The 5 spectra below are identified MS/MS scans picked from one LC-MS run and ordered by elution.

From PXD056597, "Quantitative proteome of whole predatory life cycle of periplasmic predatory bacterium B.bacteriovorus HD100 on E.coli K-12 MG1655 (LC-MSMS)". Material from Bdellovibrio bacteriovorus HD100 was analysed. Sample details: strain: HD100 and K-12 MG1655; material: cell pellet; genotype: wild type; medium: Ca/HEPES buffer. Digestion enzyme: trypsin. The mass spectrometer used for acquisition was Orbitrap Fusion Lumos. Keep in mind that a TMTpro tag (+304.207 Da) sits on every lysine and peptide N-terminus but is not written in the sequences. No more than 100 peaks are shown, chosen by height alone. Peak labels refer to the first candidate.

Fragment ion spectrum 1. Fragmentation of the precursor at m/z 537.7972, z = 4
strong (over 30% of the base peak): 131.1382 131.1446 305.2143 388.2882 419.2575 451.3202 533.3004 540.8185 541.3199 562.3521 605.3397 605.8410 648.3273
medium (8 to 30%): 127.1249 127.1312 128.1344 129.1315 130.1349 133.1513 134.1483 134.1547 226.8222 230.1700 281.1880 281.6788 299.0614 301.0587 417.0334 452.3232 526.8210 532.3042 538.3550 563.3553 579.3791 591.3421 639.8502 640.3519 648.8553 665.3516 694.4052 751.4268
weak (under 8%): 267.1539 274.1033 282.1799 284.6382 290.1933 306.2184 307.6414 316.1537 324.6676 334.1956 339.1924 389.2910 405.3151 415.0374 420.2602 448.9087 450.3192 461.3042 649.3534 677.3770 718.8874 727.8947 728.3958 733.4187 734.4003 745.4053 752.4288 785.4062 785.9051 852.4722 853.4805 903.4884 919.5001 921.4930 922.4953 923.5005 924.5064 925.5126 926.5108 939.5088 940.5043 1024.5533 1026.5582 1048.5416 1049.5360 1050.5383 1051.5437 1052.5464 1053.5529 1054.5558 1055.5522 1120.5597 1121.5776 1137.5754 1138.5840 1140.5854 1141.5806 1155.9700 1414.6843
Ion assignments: y(1) (451.3202) | y(2) (579.3791) | y(2) 2+ (290.1933) | y(3) (694.4052) | y(4) (751.4268) | y(5) (852.4722) | y(6) (939.5088) | b(1) (419.2575) | b(2) (533.3004) | b(3) (648.3273) | b(4) 2+ (540.8185) | b(5) 2+ (605.3397) | b(6) 2+ (648.8553) | b(8) 2+ (727.8947) | b(9) 2+ (785.4062) | y(2)-NH3 (562.3521) | y(2)-NH3 2+ (281.6788) | y(3)-NH3 (677.3770) | y(3)-NH3 2+ (339.1924) | y(4)-H2O (733.4187) | y(4)-NH3 (734.4003) | y(6)-H2O (921.4930) | y(7)-H2O (1050.5383) | b(4)-NH3 2+ (532.3042) | b(6)-H2O 2+ (639.8502) | b(8)-H2O 2+ (718.8874) | int. TGD (274.1033) | cleaved tag (305.2143) | tag reporter (127.1249) | tag reporter (127.1312) | tag reporter (128.1344) | tag reporter (129.1315) | tag reporter (130.1349) | tag reporter (131.1382) | tag reporter (131.1446) | tag reporter (133.1513) | tag reporter (134.1483) | tag reporter (134.1547) | y(2)-NH3 2+ isotope (282.1799) | cleaved tag isotope (306.2184) | b(1) isotope (420.2602) | y(1) isotope (452.3232) | b(4) 2+ isotope (541.3199) | y(2)-NH3 isotope (563.3553) | b(5) 2+ isotope (605.8410) | b(6)-H2O 2+ isotope (640.3519) | b(6) 2+ isotope (649.3534) | b(8) 2+ isotope (728.3958) | y(4) isotope (752.4288) | b(9) 2+ isotope (785.9051) | y(5) isotope (853.4805) | y(6) isotope (940.5043) | y(7)-H2O isotope (1051.5437) | y(7)-H2O 2nd isotope (1052.5464) | y(7)-H2O 3rd isotope (1053.5529)
Putative IDs:
1) NNDKESTGDQK: confident

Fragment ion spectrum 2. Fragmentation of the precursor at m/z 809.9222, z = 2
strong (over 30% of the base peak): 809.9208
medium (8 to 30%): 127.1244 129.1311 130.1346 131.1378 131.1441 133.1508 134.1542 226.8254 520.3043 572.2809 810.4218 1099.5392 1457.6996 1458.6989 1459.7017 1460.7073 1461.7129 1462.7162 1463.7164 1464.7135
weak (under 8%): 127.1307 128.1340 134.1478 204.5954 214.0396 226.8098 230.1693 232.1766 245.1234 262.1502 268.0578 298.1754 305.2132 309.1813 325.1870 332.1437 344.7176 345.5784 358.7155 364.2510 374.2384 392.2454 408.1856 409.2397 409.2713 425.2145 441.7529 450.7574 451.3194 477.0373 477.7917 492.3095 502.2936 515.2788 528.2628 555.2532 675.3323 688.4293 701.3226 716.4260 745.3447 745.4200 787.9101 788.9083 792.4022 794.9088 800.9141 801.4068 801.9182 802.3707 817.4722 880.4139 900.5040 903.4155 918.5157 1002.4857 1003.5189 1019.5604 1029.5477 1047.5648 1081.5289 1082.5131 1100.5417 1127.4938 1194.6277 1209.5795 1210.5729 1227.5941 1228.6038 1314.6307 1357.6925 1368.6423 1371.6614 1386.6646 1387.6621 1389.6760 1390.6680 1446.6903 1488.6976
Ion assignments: y(2) (262.1502) | y(3) (425.2145) | y(4) (572.2809) | y(5) (701.3226) | y(6) (802.3707) | y(7) (903.4155) | y(8) (1002.4857) | y(9) (1099.5392) | y(10) (1227.5941) | b(1) (392.2454) | b(2) (520.3043) | b(4) (716.4260) | b(5) (817.4722) | b(6) (918.5157) | b(7) (1047.5648) | b(8) (1194.6277) | b(9) (1357.6925) | y(2)-NH3 (245.1234) | y(3)-NH3 (408.1856) | y(4)-NH3 (555.2532) | y(9)-H2O (1081.5289) | y(9)-NH3 (1082.5131) | y(10)-H2O (1209.5795) | y(10)-NH3 (1210.5729) | b(2)-H2O (502.2936) | b(6)-H2O (900.5040) | b(7)-H2O (1029.5477) | a(1) (364.2510) | a(2) (492.3095) | a(4) (688.4293) | a(7) (1019.5604) | p-H2O 2+ (800.9141) | p 2+ (809.9208) | int. PVT (298.1754) | int. QPV (325.1870) | int. TTE (332.1437) | int. PVTTE (528.2628) | int. PVTTEF (675.3323) | cleaved tag (305.2132) | tag reporter (127.1244) | tag reporter (127.1307) | tag reporter (128.1340) | tag reporter (129.1311) | tag reporter (130.1346) | tag reporter (131.1378) | tag reporter (131.1441) | tag reporter (133.1508) | tag reporter (134.1478) | tag reporter (134.1542) | p 2+ isotope (810.4218) | y(9) isotope (1100.5417) | y(10) isotope (1228.6038)
Putative IDs:
1) SQPVTTEFYSR: confident

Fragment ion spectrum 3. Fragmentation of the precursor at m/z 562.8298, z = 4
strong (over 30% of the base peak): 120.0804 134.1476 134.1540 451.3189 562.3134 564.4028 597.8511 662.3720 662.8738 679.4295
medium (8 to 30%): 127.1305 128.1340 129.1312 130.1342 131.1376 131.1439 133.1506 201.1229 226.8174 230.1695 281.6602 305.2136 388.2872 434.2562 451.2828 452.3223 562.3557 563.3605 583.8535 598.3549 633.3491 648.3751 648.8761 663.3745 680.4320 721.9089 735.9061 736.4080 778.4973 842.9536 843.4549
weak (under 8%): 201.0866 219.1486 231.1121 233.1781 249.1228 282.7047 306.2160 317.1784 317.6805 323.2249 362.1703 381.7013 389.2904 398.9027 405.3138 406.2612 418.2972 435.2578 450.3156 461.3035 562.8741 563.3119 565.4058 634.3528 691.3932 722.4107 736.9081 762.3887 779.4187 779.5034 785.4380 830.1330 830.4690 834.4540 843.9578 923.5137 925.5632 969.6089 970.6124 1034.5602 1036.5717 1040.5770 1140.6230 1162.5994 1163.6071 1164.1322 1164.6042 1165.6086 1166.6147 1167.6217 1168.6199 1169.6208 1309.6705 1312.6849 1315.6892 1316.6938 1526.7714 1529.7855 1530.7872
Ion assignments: y(1) (451.3189) | y(2) 2+ (282.7047) | y(3) (679.4295) | y(4) (778.4973) | y(5) (925.5632) | b(1) (434.2562) | b(3) (633.3491) | b(4) (762.3887) | b(5) 2+ (597.8511) | b(6) 2+ (662.3720) | b(7) 2+ (735.9061) | b(8) 2+ (785.4380) | b(9) 2+ (842.9536) | a(1) (406.2612) | int. AE (201.0866) | int. FVD (362.1703) | int. EKE (691.3932) | imm. F (120.0804) | cleaved tag (305.2136) | tag reporter (127.1305) | tag reporter (128.1340) | tag reporter (129.1312) | tag reporter (130.1342) | tag reporter (131.1376) | tag reporter (131.1439) | tag reporter (133.1506) | tag reporter (134.1476) | tag reporter (134.1540) | cleaved tag isotope (306.2160) | b(1) isotope (435.2578) | y(1) isotope (452.3223) | b(5) 2+ isotope (598.3549) | b(3) isotope (634.3528) | b(6) 2+ isotope (662.8738) | b(6) 2+ 2nd isotope (663.3745) | y(3) isotope (680.4320) | b(7) 2+ isotope (736.4080) | b(7) 2+ 2nd isotope (736.9081) | y(4) isotope (779.5034) | b(9) 2+ isotope (843.4549) | b(9) 2+ 2nd isotope (843.9578)
Putative IDs:
1) EQAEKEFVDIK: confident

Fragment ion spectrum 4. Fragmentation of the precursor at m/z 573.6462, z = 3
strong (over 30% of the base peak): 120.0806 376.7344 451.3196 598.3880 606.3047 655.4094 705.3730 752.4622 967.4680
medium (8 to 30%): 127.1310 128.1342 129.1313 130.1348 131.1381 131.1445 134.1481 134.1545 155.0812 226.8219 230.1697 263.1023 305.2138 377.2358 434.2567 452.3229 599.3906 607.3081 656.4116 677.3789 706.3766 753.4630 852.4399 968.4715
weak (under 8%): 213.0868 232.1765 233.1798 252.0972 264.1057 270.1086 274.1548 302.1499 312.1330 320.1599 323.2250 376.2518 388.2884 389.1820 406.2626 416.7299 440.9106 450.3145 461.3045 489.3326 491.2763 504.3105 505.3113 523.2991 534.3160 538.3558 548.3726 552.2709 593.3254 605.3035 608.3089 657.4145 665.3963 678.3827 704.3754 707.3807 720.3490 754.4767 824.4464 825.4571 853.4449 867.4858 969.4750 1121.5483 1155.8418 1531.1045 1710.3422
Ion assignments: y(1) (451.3196) | y(2) (598.3880) | y(3) (655.4094) | y(4) (752.4622) | y(4) 2+ (376.7344) | y(5) (867.4858) | b(1) (434.2567) | b(2) (491.2763) | b(3) (606.3047) | b(4) (705.3730) | b(5) (852.4399) | b(6) (967.4680) | b(8) (1121.5483) | a(1) (406.2626) | a(4) (677.3789) | a(5) (824.4464) | int. PG (155.0812) | int. DP (213.0868) | int. FD (263.1023) | int. DPG (270.1086) | int. PGF (302.1499) | imm. F (120.0806) | cleaved tag (305.2138) | tag reporter (127.1310) | tag reporter (128.1342) | tag reporter (129.1313) | tag reporter (130.1348) | tag reporter (131.1381) | tag reporter (131.1445) | tag reporter (134.1481) | tag reporter (134.1545) | int. FD isotope (264.1057) | y(4) 2+ isotope (377.2358) | y(1) isotope (452.3229) | y(2) isotope (599.3906) | b(3) isotope (607.3081) | b(3) 2nd isotope (608.3089) | y(3) isotope (656.4116) | y(3) 2nd isotope (657.4145) | a(4) isotope (678.3827) | b(4) isotope (706.3766) | b(4) 2nd isotope (707.3807) | y(4) isotope (753.4630) | a(5) isotope (825.4571) | b(5) isotope (853.4449) | b(6) isotope (968.4715) | b(6) 2nd isotope (969.4750)
Putative IDs:
1) EGDVFDPGFK: confident

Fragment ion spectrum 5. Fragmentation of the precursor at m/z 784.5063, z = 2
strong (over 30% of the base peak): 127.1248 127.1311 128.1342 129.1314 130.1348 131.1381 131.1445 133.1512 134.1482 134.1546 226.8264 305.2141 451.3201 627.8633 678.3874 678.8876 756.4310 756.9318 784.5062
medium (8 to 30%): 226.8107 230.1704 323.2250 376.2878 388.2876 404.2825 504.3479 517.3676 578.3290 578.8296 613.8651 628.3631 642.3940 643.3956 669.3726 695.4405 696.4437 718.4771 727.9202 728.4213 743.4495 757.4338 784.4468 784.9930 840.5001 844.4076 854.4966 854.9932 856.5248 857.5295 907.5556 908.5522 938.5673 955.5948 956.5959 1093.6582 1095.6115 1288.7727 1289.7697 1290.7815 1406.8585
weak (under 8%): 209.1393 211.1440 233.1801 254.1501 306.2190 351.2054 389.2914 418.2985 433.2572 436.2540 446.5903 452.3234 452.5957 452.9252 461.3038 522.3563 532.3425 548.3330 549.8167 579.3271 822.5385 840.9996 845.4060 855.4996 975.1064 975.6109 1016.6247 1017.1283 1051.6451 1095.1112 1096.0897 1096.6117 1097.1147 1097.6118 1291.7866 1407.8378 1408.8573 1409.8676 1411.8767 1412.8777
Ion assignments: y(1) (451.3201) | y(4) (718.4771) | y(6) (938.5673) | y(7) (1051.6451) | b(1) (404.2825) | b(2) (517.3676) | b(6) (907.5556) | a(1) (376.2878) | p 2+ (784.5062) | cleaved tag (305.2141) | tag reporter (127.1248) | tag reporter (127.1311) | tag reporter (128.1342) | tag reporter (129.1314) | tag reporter (130.1348) | tag reporter (131.1381) | tag reporter (131.1445) | tag reporter (133.1512) | tag reporter (134.1482) | tag reporter (134.1546) | cleaved tag isotope (306.2190) | y(1) isotope (452.3234)
Putative IDs:
1) VILGYGPIK: fairly confident